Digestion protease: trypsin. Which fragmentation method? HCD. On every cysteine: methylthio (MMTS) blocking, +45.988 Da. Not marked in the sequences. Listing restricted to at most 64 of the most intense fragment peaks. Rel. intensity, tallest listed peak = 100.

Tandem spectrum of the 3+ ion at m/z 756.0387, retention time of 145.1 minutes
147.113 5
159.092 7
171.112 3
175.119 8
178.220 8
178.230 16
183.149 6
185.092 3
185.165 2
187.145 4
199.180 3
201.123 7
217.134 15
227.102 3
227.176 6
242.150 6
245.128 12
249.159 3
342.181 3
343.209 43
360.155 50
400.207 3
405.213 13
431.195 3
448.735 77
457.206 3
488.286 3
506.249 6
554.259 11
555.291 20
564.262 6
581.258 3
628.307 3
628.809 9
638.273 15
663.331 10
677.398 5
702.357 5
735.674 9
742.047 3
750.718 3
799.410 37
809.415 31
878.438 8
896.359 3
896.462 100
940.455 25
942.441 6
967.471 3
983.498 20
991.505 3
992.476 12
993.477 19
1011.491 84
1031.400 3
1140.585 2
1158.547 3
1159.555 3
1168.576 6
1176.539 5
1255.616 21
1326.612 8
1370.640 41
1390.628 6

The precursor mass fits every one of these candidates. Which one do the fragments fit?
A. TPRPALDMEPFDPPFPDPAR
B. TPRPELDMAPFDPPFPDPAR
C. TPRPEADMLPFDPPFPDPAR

The answer is B.

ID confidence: 99%
Assigned peaks: 175.119 (y1) | 343.209 (y3) | 555.291 (y5) | 702.357 (y6) | 799.410 (y7) | 400.207 (y7(2+)) | 896.462 (y8) | 448.735 (y8(2+)) | 1158.547 (y10) | 809.415 (b7) | 405.213 (b7(2+)) | 940.455 (b8) | 1011.491 (b9) | 506.249 (b9(2+)) | 1255.616 (b11) | 628.307 (b11(2+)) | 1370.640 (b12) | 993.477 (b9-H2O) | 171.112 (a2) | 983.498 (a9) | 217.134 (int. PF-CO) | 227.102 (int. PE) | 245.128 (int. PF) | 342.181 (int. PPF) | 360.155 (int. LDM) | 431.195 (int. LDMA) | 457.206 (int. PFDP) | 554.259 (int. PFDPP) | 1159.555 (y10 iso1)